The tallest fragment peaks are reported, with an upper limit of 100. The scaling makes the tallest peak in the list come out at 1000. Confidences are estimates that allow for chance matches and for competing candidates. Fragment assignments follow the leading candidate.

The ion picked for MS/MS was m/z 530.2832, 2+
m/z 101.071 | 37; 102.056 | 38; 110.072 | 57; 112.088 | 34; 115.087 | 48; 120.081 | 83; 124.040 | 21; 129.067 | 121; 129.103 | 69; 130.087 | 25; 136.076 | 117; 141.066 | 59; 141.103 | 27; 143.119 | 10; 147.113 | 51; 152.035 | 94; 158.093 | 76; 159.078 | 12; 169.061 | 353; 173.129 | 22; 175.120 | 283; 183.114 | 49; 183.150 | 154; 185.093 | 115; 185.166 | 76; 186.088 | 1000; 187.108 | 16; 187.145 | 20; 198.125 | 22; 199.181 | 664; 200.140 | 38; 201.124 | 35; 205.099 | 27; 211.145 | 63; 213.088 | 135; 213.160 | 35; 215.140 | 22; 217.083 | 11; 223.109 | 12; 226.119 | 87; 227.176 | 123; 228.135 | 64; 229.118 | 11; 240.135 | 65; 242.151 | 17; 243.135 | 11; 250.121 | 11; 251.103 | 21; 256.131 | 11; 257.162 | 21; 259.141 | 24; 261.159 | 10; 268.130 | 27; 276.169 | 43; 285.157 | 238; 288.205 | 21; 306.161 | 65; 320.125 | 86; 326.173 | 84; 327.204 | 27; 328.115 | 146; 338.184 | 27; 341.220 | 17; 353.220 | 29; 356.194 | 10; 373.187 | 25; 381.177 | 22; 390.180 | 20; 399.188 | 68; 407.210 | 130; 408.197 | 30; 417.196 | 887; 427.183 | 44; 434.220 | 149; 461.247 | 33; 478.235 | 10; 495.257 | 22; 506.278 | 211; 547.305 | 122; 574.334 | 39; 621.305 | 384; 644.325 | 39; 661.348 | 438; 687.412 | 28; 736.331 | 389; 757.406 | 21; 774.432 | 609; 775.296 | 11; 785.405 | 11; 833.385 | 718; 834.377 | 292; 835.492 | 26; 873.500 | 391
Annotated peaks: [(175.120, "y1+ +R"), (306.161, "y2+ +M"), (434.220, "y3+ +Q"), (547.305, "y4+ +I"), (661.348, "y5+ +N"), (774.432, "y6+ +L"), (873.500, "y7+ +V"), (186.088, "b2+ +GQ"), (285.157, "b3+ +V"), (417.196, "y3-NH3+"), (644.325, "y5-NH3+"), (757.406, "y6-NH3+"), (169.061, "b2-NH3+"), (268.130, "b3-NH3+"), (495.257, "b5-NH3+"), (158.093, "a2+"), (257.162, "a3+"), (185.166, "int(VL-CO)"), (200.140, "int(QV-CO)"), (213.160, "int(VL)"), (228.135, "int(QV)"), (242.151, "int(IQ)"), (327.204, "int(VLN)"), (341.220, "int(QVL)"), (356.194, "int(NIQ)"), (101.071, "Q immonium"), (112.088, "R-NH3 immonium")]
Peptide: GQVLNIQMR via the M+1 peak
Match probability: 0.90
Could also be: none in contention
Molecular formula: C44H79N15O13S; Explained intensity: 48%; Backbone bonds with an ion: 7 of 8; Species: Homo sapiens; Residues the ladder does not order: G1-Q2

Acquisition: Sampled organism(s): Homo sapiens. Conditions of this sample: method: Q Exactive, LC-MS/MS. The enzyme used for digestion was trypsin. Ions fragmented via HCD.